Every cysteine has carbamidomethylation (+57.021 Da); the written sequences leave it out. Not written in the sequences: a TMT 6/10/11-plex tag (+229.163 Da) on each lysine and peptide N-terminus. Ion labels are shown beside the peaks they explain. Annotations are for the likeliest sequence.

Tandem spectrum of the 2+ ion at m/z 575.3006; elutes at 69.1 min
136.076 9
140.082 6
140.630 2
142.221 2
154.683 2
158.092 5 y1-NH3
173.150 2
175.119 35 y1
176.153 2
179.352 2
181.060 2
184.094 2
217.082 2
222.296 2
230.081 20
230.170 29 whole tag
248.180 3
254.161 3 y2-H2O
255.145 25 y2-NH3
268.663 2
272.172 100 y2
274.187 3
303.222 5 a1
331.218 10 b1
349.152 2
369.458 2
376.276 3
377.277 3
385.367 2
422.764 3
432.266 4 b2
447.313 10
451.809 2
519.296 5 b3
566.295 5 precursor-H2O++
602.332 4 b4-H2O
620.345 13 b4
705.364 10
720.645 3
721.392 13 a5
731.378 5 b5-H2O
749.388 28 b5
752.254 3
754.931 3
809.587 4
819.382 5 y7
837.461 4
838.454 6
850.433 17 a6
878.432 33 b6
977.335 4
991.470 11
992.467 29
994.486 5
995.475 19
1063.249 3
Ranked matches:
#1 TTSTEEPR | 99%
Modifications: only the fixed ones | Calculated mass: 1148.5876 Da | Error: -0.8 ppm | Matched intensity: 64% | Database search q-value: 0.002 | Protein: Intermembrane lipid transfer protein VPS13D (VPS13D, Q5THJ4) | Taxon: Homo sapiens | Precursor neutral mass: 1148.587 Da | Stretches of unproven order: none

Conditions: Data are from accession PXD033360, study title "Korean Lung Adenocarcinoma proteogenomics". Material from Homo sapiens was analysed. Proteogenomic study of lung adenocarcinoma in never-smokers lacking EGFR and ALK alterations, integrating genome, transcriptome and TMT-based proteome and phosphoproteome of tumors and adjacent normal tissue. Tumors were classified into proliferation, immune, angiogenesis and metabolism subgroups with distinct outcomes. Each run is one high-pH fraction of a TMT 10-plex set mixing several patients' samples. Sample details: material: lung tissue; clinical group: never-smoker lung adenocarcinoma without EGFR or ALK alteration; extract: tryptic peptides, high-pH reversed-phase fraction, global proteome; fraction: 7. Proteolysis was carried out with trypsin. For these measurements the instrument was Q Exactive and fragmentation was done by HCD.